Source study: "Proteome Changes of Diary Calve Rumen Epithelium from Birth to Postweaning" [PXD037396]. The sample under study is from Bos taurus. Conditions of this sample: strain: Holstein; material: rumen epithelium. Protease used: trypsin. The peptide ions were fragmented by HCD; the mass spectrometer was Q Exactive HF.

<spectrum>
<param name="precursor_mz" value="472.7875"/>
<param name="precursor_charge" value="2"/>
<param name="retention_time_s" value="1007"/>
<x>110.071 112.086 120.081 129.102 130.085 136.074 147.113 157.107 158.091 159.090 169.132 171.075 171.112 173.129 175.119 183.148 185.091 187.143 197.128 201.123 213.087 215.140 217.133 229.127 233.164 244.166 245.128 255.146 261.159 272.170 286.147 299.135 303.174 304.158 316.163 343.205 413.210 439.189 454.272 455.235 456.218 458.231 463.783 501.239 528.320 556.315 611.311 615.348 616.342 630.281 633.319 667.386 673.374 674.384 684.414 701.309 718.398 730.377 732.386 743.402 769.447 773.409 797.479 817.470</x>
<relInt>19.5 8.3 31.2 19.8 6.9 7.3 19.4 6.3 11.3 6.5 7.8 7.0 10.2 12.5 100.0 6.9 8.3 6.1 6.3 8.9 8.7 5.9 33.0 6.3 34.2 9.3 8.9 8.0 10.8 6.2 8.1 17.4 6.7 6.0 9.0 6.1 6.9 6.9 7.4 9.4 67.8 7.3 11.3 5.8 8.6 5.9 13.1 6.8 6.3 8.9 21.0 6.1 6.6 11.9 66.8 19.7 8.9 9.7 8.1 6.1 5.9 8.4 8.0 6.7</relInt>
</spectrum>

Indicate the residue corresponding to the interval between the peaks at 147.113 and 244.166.
With a residue mass of 97.053, proline (P) matches the gap of 97.053.

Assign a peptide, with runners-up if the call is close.
FLGVQRPK 0.90

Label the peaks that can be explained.
112.086 = imm. R-NH3 | 120.081 = imm. F | 129.102 = y1-H2O | 130.085 = y1-NH3 | 147.113 = y1 | 233.164 = a2 | 244.166 = y2 | 261.159 = b2 | 463.783 = precursor-H2O^2 | 528.320 = y4 | 667.386 = y6-NH3 | 684.414 = y6

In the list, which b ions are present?
b2.

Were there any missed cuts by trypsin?
No missed sites.